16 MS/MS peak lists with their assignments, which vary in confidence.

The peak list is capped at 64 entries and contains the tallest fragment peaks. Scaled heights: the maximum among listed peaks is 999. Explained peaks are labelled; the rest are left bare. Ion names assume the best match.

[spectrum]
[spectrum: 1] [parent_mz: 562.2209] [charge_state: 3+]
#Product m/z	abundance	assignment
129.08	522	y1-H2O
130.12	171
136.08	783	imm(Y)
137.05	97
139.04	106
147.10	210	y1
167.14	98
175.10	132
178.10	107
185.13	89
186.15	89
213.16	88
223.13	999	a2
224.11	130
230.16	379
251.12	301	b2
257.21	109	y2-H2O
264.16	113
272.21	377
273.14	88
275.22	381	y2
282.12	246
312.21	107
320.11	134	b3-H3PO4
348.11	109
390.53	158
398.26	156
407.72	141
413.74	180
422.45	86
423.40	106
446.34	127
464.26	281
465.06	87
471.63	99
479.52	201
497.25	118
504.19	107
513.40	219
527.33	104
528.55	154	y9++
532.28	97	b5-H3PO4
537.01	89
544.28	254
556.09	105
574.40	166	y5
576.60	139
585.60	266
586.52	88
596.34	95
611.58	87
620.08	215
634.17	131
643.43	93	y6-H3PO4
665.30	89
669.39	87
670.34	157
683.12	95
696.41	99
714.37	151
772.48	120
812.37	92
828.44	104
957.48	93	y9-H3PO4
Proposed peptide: SYS[Phospho]PDGKES[Phospho]PSDKK
P(correct): 0.90
Modified residues: phosphorylation on S3 and phosphorylation on S9; Cleavages seen: 5 of 13

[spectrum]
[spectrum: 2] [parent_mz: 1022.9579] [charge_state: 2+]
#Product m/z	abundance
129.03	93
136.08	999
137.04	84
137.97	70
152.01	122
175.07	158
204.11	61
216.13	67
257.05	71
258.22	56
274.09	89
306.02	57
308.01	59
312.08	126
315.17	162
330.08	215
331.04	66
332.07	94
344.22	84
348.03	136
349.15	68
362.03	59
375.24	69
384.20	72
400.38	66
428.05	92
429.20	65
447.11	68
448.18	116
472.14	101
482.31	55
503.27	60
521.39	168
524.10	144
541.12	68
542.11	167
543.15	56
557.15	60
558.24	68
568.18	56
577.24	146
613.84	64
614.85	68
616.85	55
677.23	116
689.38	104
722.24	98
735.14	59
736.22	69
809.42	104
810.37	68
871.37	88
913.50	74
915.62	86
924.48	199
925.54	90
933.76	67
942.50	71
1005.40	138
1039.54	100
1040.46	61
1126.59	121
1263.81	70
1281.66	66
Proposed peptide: none found

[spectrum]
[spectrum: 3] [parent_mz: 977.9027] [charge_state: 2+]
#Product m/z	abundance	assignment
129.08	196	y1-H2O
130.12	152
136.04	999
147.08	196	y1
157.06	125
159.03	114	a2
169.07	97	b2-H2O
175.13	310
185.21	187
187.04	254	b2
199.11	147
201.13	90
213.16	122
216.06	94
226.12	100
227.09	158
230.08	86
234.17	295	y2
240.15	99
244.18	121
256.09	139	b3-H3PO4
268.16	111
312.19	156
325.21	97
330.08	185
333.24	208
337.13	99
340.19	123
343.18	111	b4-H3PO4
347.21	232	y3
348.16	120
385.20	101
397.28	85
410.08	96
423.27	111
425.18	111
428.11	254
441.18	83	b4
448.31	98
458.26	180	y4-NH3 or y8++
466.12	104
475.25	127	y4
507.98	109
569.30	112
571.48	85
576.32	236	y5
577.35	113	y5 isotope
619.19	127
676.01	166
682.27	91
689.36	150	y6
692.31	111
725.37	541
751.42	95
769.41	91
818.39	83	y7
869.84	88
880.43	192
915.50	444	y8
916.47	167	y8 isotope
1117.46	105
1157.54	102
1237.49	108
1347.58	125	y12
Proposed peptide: VSS[Phospho]SS[Phospho]SESEPELTQLSK
P(correct): 0.45
Next best: VS[Phospho]SSS[Phospho]SESEPELTQLSK - 0.15; VSSS[Phospho]S[Phospho]SESEPELTQLSK - 0.10; VSSSSS[Phospho]ES[Phospho]EPELTQLSK - 0.10

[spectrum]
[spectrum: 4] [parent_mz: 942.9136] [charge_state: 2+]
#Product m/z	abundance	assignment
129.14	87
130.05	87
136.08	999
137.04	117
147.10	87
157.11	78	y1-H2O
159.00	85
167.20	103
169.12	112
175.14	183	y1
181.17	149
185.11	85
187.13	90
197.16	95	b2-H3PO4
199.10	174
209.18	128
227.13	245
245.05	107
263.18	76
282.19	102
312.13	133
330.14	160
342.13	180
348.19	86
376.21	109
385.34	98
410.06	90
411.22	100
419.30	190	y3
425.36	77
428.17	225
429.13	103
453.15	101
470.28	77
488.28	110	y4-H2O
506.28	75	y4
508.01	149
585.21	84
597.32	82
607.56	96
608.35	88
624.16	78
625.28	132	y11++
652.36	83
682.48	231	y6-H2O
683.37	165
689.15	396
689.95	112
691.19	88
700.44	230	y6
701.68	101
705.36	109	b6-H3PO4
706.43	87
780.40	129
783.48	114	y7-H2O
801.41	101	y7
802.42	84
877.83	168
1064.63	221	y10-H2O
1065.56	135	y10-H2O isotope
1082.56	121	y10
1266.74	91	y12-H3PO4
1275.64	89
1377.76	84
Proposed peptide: LT[Phospho]PEDS[Phospho]PALTPPSPFR
P(correct): 0.55
Next best: LTPEDS[Phospho]PALTPPS[Phospho]PFR - 0.30; LTPEDS[Phospho]PALT[Phospho]PPSPFR - 0.05

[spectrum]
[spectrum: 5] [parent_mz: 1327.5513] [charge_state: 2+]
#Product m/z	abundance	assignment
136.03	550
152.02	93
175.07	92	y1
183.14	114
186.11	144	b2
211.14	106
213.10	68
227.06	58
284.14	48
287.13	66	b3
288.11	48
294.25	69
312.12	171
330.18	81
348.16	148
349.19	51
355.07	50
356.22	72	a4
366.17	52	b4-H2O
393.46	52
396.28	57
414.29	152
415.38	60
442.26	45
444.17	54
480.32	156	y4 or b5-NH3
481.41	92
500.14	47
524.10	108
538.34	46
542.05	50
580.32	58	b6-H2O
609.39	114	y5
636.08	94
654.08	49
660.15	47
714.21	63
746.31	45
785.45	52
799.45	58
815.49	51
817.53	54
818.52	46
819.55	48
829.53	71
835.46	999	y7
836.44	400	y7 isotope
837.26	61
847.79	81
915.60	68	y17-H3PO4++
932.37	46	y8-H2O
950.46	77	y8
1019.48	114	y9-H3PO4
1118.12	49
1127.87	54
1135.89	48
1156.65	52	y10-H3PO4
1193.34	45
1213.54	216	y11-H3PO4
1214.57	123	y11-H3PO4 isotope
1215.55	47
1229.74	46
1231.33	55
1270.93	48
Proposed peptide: GQTPLTEGSEDLDGHS[Phospho]DPEESFAR
P(correct): 0.55
Next best: GQTPLT[Phospho]EGSEDLDGHSDPEESFAR - 0.20; GQTPLTEGS[Phospho]EDLDGHSDPEESFAR - 0.15; GQT[Phospho]PLTEGSEDLDGHSDPEESFAR - 0.05

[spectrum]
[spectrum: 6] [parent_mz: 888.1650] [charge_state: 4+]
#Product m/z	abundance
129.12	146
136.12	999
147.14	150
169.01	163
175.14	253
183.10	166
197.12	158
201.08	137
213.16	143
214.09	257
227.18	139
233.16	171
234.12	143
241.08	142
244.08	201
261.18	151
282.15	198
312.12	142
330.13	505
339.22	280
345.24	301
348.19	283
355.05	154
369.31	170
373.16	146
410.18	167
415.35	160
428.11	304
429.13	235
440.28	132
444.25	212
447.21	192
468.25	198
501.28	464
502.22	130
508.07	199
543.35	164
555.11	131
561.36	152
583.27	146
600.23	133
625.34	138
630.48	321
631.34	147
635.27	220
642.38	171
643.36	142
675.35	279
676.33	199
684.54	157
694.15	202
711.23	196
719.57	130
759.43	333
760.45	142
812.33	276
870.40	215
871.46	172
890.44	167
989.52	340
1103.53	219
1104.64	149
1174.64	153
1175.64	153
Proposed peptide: not identified

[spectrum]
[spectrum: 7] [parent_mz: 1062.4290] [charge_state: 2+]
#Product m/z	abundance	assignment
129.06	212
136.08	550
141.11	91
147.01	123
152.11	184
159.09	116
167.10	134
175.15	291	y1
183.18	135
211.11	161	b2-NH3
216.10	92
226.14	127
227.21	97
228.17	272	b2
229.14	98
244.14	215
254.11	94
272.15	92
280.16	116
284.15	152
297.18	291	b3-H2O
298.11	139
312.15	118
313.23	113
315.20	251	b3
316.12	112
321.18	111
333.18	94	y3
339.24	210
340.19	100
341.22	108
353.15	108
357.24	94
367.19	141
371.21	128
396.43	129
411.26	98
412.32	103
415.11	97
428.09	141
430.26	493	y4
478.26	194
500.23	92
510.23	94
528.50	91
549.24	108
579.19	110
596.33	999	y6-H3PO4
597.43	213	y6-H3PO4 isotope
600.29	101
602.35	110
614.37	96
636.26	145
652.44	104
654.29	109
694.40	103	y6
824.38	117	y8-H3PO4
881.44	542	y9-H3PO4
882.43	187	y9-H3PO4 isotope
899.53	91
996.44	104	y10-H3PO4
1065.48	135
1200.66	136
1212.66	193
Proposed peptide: INSVSSQFS[Phospho]DGPMPS[Phospho]PSAR
P(correct): 0.50
Next best: INSVSS[Phospho]QFSDGPMPS[Phospho]PSAR - 0.25; INSVS[Phospho]SQFSDGPMPS[Phospho]PSAR - 0.15

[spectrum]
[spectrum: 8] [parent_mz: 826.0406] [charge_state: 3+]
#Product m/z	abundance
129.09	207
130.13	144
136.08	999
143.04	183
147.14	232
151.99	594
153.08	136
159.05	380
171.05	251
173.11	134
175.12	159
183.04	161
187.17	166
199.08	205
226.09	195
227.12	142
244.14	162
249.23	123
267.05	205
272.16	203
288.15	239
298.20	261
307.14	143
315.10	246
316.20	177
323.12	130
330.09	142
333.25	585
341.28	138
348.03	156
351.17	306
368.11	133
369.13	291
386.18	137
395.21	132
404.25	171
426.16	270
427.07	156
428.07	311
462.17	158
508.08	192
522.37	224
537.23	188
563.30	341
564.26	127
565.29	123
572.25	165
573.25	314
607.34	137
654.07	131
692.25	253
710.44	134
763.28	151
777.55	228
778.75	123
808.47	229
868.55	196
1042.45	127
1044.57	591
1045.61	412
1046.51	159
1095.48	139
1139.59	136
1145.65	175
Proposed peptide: no peptide assigned

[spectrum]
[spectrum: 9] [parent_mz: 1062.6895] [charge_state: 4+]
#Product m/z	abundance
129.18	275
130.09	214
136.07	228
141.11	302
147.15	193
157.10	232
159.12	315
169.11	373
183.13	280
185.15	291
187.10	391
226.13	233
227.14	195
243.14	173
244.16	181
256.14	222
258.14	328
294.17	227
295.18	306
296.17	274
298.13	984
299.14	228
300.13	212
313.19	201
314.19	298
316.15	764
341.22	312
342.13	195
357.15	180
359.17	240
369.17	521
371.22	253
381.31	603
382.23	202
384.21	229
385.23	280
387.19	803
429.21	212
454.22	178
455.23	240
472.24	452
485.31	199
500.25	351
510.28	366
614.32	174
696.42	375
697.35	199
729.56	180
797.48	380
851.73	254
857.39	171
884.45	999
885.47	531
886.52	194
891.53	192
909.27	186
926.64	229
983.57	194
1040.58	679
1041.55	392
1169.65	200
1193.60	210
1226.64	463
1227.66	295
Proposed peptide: unassigned

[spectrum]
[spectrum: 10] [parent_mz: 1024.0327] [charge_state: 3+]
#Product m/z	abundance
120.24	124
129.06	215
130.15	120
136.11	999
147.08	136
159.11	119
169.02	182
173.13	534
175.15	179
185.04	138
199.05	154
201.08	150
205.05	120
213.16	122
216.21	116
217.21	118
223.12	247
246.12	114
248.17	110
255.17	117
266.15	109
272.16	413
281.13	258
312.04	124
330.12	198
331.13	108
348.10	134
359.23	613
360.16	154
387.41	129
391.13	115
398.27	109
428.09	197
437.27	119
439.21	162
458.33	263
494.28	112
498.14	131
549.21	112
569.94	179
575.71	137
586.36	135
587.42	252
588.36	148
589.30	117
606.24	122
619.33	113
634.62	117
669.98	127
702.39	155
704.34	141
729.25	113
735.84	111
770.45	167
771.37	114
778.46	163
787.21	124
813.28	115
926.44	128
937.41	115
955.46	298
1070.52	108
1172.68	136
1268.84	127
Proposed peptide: unknown

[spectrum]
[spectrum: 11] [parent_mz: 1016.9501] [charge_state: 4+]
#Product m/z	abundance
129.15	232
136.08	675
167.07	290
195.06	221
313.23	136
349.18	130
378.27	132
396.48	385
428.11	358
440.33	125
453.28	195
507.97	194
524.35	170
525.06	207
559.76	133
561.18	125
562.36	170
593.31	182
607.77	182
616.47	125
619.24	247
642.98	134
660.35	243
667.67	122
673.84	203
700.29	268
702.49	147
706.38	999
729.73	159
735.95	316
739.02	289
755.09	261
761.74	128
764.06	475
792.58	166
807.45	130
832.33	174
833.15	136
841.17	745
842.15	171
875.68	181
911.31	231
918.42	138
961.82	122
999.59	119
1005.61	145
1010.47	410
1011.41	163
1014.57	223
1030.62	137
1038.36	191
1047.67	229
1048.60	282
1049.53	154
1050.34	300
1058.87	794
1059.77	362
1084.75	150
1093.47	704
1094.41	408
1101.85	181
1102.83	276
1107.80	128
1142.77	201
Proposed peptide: unidentified

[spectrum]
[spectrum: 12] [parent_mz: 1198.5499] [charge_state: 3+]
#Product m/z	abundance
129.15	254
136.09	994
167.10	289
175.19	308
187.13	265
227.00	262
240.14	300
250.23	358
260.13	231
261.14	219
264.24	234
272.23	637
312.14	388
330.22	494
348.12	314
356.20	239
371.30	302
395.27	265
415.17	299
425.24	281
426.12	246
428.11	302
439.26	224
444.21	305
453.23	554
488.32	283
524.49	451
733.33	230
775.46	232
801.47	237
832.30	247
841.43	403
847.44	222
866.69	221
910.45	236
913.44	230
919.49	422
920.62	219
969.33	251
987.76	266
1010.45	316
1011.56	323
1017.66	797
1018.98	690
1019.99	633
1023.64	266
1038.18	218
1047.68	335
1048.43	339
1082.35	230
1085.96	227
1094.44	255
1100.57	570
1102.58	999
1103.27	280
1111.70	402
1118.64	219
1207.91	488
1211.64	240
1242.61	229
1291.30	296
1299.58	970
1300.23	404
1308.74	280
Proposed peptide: no confident match

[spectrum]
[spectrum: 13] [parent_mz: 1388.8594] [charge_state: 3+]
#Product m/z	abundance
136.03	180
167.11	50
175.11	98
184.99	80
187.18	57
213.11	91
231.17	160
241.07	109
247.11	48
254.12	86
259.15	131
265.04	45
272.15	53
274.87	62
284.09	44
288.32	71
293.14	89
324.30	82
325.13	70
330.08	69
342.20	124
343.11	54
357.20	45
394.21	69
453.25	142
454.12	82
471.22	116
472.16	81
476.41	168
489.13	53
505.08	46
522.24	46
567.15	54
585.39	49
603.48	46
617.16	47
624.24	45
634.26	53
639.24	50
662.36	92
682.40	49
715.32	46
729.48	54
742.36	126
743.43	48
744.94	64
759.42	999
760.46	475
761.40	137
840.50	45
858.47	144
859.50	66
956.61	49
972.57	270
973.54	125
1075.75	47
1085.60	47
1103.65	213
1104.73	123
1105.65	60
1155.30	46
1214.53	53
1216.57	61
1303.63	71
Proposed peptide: no confident match

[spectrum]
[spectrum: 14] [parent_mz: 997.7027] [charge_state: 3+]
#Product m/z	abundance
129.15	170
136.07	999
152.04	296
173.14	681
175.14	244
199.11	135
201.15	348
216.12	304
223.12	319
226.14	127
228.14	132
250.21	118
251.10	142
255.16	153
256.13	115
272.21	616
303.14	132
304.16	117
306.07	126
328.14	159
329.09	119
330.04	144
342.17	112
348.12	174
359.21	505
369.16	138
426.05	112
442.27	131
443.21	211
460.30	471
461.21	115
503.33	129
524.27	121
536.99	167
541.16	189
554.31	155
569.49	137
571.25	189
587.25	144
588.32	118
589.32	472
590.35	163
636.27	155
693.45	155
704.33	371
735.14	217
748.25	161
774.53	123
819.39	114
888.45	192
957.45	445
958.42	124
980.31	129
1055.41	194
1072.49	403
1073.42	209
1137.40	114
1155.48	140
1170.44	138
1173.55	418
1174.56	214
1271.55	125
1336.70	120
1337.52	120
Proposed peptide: no peptide assigned

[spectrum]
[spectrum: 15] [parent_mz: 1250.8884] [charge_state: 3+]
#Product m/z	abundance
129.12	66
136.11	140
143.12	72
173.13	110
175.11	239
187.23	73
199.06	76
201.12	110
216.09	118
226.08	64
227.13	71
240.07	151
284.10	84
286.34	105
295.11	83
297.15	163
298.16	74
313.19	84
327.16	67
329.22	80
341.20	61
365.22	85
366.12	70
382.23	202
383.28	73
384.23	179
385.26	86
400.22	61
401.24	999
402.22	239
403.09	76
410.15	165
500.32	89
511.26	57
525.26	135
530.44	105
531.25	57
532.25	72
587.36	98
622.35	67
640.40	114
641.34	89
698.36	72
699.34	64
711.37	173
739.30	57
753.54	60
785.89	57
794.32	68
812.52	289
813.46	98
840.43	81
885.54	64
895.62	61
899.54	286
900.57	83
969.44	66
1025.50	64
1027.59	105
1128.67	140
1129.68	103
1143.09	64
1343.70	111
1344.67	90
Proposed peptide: unidentified

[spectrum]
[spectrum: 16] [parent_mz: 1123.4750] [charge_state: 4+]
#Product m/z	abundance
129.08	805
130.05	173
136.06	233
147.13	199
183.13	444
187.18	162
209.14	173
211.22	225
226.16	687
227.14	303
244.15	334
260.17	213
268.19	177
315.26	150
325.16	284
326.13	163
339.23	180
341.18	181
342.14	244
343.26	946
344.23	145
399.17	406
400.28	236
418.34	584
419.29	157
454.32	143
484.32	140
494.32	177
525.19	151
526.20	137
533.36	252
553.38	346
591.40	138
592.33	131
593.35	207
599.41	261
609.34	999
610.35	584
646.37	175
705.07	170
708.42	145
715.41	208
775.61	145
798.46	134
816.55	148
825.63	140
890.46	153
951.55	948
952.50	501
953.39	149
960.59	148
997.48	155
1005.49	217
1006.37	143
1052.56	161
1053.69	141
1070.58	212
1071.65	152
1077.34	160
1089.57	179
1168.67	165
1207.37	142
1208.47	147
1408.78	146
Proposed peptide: unassigned

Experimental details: Source species: Mus musculus. MS used: Orbitrap Fusion Lumos. Low-resolution MS/MS; allow 0.5 m/z on fragment masses.